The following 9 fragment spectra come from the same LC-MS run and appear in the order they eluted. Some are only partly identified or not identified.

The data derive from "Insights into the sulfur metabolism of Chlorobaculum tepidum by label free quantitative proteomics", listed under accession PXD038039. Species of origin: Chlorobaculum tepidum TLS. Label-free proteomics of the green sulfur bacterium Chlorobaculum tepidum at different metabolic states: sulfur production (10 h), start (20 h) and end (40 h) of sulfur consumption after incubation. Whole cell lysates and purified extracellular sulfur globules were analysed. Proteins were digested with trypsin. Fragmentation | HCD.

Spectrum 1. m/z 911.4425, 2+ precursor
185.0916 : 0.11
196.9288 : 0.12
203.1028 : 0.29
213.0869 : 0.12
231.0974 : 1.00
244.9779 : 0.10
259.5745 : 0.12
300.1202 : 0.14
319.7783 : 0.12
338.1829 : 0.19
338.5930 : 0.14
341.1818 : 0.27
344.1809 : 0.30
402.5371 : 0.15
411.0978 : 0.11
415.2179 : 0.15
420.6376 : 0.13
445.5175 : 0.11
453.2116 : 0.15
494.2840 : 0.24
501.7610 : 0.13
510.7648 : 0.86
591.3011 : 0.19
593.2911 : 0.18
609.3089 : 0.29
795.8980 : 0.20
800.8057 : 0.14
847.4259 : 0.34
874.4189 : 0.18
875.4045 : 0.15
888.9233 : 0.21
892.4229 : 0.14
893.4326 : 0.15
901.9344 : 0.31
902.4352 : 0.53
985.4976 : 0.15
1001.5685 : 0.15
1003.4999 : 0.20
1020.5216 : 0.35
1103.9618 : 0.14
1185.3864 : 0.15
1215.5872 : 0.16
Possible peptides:
- TELASSPDKPADDRYR picked at isotope +1 - confident, 99%
Fragment annotation:
* 185.0916 = int SP
* 203.1028 = a2
* 213.0869 = b2-H2O
* 231.0974 = b2
* 300.1202 = int SPD
* 338.1829 = y2
* 341.1818 = int PDK
* 344.1809 = b3
* 415.2179 = b4
* 494.2840 = y3
* 501.7610 = y8-H2O 2+
* 510.7648 = y8 2+
* 591.3011 = y4-H2O
* 609.3089 = y4
* 795.8980 = y14 2+
* 874.4189 = y7-H2O
* 875.4045 = y7-NH3
* 892.4229 = y7
* 893.4326 = y7 iso1
* 901.9344 = parent-H2O 2+
* 902.4352 = parent-NH3 2+
* 1003.4999 = y8-NH3
* 1020.5216 = y8
* 1215.5872 = y10-NH3

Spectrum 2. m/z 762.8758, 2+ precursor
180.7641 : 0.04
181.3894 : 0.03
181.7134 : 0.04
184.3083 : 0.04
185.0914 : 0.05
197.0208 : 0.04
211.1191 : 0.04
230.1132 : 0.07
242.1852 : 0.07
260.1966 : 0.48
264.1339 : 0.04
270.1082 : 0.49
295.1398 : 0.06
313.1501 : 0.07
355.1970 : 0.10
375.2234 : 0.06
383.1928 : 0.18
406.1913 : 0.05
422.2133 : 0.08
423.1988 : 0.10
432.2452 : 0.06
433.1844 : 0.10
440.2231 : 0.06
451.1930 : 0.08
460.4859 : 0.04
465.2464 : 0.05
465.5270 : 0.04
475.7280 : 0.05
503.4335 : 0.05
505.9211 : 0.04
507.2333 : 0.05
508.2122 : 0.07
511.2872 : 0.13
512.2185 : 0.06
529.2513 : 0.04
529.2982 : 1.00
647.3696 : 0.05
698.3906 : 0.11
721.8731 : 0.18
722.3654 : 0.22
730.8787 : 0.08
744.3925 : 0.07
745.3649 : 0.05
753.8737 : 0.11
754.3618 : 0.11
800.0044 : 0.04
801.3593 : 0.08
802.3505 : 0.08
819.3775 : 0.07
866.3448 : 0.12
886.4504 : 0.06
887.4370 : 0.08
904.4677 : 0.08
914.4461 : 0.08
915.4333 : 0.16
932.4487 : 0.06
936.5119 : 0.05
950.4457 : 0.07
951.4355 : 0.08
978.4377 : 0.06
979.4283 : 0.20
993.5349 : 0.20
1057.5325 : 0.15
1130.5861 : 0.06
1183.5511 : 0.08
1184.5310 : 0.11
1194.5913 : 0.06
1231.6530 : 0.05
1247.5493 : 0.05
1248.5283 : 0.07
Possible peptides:
- QTTHGPM[Oxidation]NIPGDLK - confident, 98%
Fragment annotation:
* 230.1132 = b2
* 242.1852 = y2-H2O
* 260.1966 = y2
* 270.1082 = int PGD
* 313.1501 = b3-H2O
* 375.2234 = y3
* 383.1928 = int IPGD
* 432.2452 = y4
* 433.1844 = b8-H2O 2+
* 451.1930 = b4-NH3
* 507.2333 = b5-H2O
* 508.2122 = b5-NH3
* 511.2872 = y5-H2O
* 529.2982 = y5
* 730.8787 = parent-CH4SO 2+
* 753.8737 = parent-H2O 2+
* 754.3618 = parent-NH3 2+
* 819.3775 = b8-CH4SO
* 866.3448 = b8-NH3
* 936.5119 = y9-CH4SO
* 978.4377 = b9-H2O
* 979.4283 = b9-NH3
* 993.5349 = y10-CH4SO
* 1057.5325 = y10
* 1194.5913 = y11
* 1247.5493 = b12-H2O
* 1248.5283 = b12-NH3

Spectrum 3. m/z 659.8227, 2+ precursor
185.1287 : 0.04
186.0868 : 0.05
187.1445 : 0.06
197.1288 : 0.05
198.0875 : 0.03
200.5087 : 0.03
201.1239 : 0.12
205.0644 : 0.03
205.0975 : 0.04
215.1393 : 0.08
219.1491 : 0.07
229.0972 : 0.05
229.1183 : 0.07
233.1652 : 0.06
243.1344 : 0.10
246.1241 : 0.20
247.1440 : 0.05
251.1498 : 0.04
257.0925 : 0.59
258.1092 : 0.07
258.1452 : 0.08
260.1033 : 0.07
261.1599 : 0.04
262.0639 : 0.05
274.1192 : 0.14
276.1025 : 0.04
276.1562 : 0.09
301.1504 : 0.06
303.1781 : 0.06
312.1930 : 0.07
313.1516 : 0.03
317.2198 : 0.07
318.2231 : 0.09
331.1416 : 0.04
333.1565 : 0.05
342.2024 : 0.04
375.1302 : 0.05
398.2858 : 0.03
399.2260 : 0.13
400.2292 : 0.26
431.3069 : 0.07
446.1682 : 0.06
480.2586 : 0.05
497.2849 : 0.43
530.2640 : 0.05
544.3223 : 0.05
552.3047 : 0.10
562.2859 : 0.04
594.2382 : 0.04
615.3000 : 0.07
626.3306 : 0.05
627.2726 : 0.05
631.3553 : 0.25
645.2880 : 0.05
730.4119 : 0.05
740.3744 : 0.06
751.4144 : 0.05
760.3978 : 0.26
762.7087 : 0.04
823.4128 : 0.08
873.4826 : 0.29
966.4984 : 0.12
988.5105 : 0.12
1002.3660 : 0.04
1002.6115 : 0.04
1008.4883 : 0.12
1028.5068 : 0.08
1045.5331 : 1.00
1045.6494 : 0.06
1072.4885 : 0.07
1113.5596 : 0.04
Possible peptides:
- AW[Oxidation]GDLESQLQR - likely, 75%
- something else - unlikely, 25%
Fragment annotation:
* 246.1241 = a2
* 274.1192 = b2
* 303.1781 = y2
* 331.1416 = b3
* 375.1302 = int W[Oxidation]GD
* 446.1682 = b4
* 544.3223 = y4
* 615.3000 = y10-H2O 2+
* 631.3553 = y5
* 760.3978 = y6
* 873.4826 = y7
* 988.5105 = y8
* 1028.5068 = y9-NH3
* 1045.5331 = y9

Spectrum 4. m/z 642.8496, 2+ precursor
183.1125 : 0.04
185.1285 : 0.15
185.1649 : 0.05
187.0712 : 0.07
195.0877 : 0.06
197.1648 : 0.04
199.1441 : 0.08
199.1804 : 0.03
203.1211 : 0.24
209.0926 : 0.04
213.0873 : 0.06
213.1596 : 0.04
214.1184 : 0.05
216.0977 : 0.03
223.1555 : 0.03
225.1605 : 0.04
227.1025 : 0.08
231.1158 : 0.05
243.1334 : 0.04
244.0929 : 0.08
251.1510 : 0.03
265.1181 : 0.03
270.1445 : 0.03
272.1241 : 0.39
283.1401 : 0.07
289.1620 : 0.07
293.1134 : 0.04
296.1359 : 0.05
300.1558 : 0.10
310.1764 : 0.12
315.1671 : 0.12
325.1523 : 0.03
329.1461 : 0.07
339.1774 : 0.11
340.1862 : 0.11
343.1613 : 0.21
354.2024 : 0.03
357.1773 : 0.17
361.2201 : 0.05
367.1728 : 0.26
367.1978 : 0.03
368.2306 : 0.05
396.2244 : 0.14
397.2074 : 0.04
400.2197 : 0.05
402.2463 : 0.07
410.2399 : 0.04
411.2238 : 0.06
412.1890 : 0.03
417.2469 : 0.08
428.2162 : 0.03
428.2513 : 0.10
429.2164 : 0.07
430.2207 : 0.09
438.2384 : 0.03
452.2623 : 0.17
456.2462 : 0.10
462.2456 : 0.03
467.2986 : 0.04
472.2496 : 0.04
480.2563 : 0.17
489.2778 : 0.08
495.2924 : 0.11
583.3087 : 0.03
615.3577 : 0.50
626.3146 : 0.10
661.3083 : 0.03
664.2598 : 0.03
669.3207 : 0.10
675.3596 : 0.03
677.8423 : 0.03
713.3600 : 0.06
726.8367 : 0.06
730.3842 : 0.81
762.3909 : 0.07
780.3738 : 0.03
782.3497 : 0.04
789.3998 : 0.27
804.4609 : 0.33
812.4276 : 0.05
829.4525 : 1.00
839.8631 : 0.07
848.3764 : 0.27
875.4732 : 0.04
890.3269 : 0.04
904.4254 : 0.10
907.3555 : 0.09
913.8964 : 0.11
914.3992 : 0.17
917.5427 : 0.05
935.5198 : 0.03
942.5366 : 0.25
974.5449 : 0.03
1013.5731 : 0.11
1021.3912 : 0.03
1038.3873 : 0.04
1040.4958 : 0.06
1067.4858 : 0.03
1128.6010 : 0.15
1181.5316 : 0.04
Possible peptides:
- GVDALVN[Deamidated]NVINR - confident, 98%
Fragment annotation:
* 272.1241 = b3
* 289.1620 = y2
* 300.1558 = int DAL
* 315.1671 = a4
* 325.1523 = b4-H2O
* 329.1461 = int VN[Deamidated]N
* 343.1613 = b4
* 402.2463 = y3
* 428.2162 = int VN[Deamidated]NV
* 428.2513 = a5
* 438.2384 = b5-H2O
* 456.2462 = b5
* 615.3577 = y5
* 713.3600 = y6-NH3
* 730.3842 = y6
* 812.4276 = y7-NH3
* 829.4525 = y7
* 942.5366 = y8
* 1013.5731 = y9
* 1128.6010 = y10

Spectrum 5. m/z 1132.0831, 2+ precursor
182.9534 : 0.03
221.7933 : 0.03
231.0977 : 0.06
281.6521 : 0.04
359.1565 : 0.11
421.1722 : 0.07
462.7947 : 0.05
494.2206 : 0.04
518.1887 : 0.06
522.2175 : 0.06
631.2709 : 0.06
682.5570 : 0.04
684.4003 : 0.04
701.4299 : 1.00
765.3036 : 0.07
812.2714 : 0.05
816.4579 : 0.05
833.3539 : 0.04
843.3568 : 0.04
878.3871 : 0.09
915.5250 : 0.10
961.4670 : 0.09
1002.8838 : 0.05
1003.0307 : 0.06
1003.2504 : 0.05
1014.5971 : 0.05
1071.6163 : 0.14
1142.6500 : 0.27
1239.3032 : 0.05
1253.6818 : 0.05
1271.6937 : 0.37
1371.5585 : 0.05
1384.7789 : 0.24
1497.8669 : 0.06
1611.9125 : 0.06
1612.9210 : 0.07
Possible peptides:
- TEQYENLIEAGVVDPTKVTR picked at isotope +1 - confident, 99%
Fragment annotation:
* 231.0977 = b2
* 359.1565 = b3
* 421.1722 = int EQY
* 494.2206 = a4
* 522.2175 = b4
* 684.4003 = y6-NH3
* 701.4299 = y6
* 765.3036 = b6
* 816.4579 = y7
* 878.3871 = b7
* 915.5250 = y8
* 1014.5971 = y9
* 1071.6163 = y10
* 1142.6500 = y11
* 1253.6818 = y12-H2O
* 1271.6937 = y12
* 1384.7789 = y13
* 1497.8669 = y14
* 1611.9125 = y15
* 1612.9210 = y15 iso1

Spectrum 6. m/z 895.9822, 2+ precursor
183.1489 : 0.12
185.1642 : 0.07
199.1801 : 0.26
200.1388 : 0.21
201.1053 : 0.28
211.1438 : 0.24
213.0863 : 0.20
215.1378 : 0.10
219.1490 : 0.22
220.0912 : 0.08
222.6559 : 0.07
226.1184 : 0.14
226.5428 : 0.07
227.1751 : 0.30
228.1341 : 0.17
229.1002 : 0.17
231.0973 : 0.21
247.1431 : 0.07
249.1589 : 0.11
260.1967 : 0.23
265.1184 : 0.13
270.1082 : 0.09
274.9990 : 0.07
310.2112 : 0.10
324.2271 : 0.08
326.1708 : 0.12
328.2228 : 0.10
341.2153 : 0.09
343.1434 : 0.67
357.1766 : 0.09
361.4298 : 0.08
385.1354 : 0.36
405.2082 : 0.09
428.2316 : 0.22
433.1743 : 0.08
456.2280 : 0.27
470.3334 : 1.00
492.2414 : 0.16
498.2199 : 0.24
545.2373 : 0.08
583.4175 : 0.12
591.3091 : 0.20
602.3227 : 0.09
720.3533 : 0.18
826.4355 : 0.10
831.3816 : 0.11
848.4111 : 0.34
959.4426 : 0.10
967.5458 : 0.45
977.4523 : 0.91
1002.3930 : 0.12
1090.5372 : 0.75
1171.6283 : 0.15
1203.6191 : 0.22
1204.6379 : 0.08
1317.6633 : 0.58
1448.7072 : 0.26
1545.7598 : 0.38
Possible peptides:
- LLTEYGFPGDDIPIIK - probable, 90%
Fragment annotation:
* 199.1801 = a2
* 227.1751 = b2
* 260.1967 = y2
* 270.1082 = int PGD
* 310.2112 = b3-H2O
* 324.2271 = int IPI
* 326.1708 = int DIP
* 328.2228 = b3
* 385.1354 = int PGDD
* 470.3334 = y4
* 498.2199 = int PGDDI
* 583.4175 = y5
* 602.3227 = b5-H2O
* 967.5458 = y9
* 1171.6283 = y11
* 1317.6633 = y12-NH3

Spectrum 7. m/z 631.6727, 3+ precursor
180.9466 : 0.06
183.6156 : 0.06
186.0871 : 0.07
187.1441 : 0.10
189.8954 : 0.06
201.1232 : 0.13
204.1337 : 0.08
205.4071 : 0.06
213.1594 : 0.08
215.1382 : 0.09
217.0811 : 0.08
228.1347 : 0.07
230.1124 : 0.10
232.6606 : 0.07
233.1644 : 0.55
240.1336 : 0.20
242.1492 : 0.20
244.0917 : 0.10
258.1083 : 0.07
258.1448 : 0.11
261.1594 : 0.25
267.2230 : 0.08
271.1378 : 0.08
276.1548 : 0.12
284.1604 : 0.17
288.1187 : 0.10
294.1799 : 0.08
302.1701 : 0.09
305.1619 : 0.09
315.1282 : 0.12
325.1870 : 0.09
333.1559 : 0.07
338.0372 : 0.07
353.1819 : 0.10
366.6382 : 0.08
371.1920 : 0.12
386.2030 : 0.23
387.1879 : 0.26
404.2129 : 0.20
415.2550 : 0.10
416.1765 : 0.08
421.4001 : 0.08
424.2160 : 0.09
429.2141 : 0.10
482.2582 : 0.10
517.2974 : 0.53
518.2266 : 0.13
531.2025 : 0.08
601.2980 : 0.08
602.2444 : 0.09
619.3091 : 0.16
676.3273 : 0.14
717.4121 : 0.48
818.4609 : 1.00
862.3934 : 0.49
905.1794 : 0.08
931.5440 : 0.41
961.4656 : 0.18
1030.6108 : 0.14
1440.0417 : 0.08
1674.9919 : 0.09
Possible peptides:
- FLADTAGADVITSIIQEK picked at isotope +1 - confident, 99%
Fragment annotation:
* 187.1441 = int IT-CO
* 201.1232 = int SI
* 213.1594 = int VI
* 215.1382 = int IT
* 217.0811 = int DT
* 230.1124 = int TAG
* 233.1644 = a2
* 242.1492 = int IQ
* 244.0917 = int GAD
* 258.1083 = int QE
* 258.1448 = y2-H2O
* 261.1594 = b2
* 276.1548 = y2
* 284.1604 = int ITS-H2O
* 288.1187 = int ADT
* 302.1701 = int ITS
* 315.1282 = int AGAD
* 353.1819 = int IQE-H2O
* 371.1920 = int IQE
* 386.2030 = y3-H2O
* 387.1879 = y3-NH3
* 404.2129 = y3
* 415.2550 = int ITSI
* 429.2141 = b4-H2O
* 517.2974 = y4
* 601.2980 = b6-H2O
* 619.3091 = b6
* 676.3273 = b7
* 717.4121 = y6
* 818.4609 = y7
* 862.3934 = b9
* 931.5440 = y8
* 961.4656 = b10
* 1030.6108 = y9

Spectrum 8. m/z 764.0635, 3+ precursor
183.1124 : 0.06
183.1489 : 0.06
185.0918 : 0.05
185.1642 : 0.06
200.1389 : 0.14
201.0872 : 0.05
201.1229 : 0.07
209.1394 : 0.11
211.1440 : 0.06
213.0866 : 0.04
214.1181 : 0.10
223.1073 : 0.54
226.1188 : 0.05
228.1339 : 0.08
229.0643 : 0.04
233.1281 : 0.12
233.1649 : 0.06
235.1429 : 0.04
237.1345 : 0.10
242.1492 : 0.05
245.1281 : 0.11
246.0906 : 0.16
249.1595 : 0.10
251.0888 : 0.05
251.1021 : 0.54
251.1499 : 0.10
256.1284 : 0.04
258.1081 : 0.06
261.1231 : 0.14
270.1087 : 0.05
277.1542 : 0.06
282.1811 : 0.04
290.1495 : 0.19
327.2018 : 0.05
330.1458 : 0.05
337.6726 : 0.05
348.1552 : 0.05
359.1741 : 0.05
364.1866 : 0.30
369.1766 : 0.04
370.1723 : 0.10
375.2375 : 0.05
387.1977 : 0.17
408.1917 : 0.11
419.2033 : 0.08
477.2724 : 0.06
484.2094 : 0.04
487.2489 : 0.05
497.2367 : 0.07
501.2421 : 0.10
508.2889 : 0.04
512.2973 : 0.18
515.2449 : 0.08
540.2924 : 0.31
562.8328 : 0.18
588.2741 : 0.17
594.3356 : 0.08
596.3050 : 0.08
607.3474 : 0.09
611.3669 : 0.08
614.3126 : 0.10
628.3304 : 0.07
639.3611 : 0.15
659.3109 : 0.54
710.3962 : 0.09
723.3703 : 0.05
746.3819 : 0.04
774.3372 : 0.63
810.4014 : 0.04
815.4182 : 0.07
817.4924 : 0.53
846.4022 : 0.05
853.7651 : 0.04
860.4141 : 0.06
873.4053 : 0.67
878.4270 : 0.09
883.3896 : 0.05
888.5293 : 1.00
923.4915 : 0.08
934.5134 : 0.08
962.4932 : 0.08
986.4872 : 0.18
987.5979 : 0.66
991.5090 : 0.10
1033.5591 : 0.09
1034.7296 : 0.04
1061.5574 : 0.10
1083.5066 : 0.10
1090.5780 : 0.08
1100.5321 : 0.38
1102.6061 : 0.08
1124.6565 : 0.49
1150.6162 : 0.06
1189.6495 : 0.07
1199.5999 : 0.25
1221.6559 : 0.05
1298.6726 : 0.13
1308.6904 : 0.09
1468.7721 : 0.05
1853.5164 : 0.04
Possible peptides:
- SYILSGEAGLVVNIVDASNPDR picked at isotope +1 - confident, 99%
Fragment annotation:
* 183.1124 = int LS-H2O
* 185.0918 = int PD-CO
* 200.1389 = int NI-CO
* 201.0872 = int EA
* 201.1229 = int LS
* 213.0866 = int PD
* 214.1181 = int VN
* 223.1073 = a2
* 228.1339 = int NI
* 242.1492 = int AGL
* 249.1595 = int YI-CO
* 251.1021 = b2
* 258.1081 = int GEA
* 277.1542 = int YI
* 290.1495 = y2
* 327.2018 = int VNI
* 364.1866 = b3
* 370.1723 = y3-NH3
* 387.1977 = y3
* 477.2724 = b4
* 484.2094 = y4-NH3
* 501.2421 = y4
* 588.2741 = y5
* 659.3109 = y6
* 774.3372 = y7
* 860.4141 = b9-H2O
* 873.4053 = y8
* 878.4270 = b9
* 986.4872 = y9
* 991.5090 = b10
* 1083.5066 = y10-NH3
* 1090.5780 = b11
* 1100.5321 = y10
* 1189.6495 = b12
* 1199.5999 = y11
* 1298.6726 = y12
* 1468.7721 = y14

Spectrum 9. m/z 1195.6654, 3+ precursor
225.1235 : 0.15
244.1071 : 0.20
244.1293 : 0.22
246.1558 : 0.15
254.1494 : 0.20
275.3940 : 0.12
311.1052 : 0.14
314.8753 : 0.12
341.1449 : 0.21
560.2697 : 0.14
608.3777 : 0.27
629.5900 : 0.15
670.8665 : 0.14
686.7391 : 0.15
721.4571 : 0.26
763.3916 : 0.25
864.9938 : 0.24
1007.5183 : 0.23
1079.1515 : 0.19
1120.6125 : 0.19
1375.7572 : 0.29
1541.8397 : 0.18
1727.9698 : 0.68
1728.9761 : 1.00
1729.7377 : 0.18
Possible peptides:
- EAGTIMLTGILTLWGWIPGVVAALIMISKEQSGK picked at isotope +1 - possible, 60%
- something else - possible, 40%
Fragment annotation:
* 254.1494 = int PGV
* 341.1449 = b4-H2O
* 763.3916 = y7
* 1007.5183 = y9
* 1120.6125 = y10
* 1375.7572 = y13
* 1727.9698 = y17
* 1728.9761 = y17 iso1